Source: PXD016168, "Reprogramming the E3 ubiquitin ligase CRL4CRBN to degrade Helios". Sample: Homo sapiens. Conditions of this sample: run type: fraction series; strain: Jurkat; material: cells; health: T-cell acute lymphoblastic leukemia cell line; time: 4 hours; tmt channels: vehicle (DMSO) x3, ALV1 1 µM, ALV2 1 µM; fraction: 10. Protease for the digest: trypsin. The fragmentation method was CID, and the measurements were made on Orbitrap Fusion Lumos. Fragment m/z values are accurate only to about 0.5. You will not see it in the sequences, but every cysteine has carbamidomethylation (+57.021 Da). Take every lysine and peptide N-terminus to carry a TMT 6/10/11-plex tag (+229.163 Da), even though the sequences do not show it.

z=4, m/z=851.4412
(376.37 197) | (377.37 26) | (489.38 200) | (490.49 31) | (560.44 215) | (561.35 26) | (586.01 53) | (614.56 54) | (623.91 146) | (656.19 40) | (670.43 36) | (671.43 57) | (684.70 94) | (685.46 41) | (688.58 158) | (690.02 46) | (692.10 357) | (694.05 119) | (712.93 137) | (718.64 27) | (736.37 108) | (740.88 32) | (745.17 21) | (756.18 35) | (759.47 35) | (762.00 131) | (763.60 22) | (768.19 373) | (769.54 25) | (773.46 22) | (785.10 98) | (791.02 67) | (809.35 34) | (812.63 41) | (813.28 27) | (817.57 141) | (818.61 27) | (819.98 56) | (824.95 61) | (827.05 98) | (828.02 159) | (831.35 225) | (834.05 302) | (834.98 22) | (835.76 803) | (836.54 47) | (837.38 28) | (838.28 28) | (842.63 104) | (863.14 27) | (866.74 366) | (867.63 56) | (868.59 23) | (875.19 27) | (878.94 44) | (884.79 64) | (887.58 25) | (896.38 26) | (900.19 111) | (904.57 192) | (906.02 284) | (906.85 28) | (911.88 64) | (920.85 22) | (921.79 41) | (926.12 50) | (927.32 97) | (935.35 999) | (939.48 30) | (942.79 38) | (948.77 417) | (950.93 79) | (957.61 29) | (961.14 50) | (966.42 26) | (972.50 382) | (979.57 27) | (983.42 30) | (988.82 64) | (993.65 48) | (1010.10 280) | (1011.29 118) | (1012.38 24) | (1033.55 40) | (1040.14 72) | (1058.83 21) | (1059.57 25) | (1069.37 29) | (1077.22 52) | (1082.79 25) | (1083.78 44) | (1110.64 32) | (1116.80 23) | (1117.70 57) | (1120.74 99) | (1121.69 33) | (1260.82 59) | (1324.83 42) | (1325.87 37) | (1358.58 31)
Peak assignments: y1 at 376.37, y2 at 489.38, y3 at 560.44, y4 at 688.58, y5 at 817.57, y6 at 904.57, y7 at 1033.55, y8 at 1120.74, y12^2 at 768.19, b5 at 773.46, b10^2 at 692.10, b13^2 at 866.74, b14^2 at 935.35, b14^3 at 623.91, b16^2 at 1040.14, b16^3 at 694.05, b18^3 at 762.00, b20^3 at 834.05, b22^3 at 906.02, b23^3 at 948.77, b24^3 at 972.50, b25^3 at 1010.10, y4-NH3 at 671.43, y6-NH3 at 887.58, y17^3 or b17^3 at 712.93, y1 iso1 at 377.37, y2 iso1 at 490.49, y3 iso1 at 561.35, y5 iso1 at 818.61, y8 iso1 at 1121.69
First choice: PVPSYIQRPDYADHPLGM[+15.9949]SESEQALK (confidence 99%)
Molecular formula: C145[13C]8H238N36[15N]2O47S
Calculated monoisotopic mass: 3401.7331 Da
Error: +0.8 ppm
Intensity explained: 58%
Cleavages seen: 13 of 25
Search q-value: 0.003
Protein: Methionine aminopeptidase 1 (METAP1, P53582)
Order not fixed by the main ion series: P1-Y5, I6-D10, Y11-D13, P15-L16, G17-M18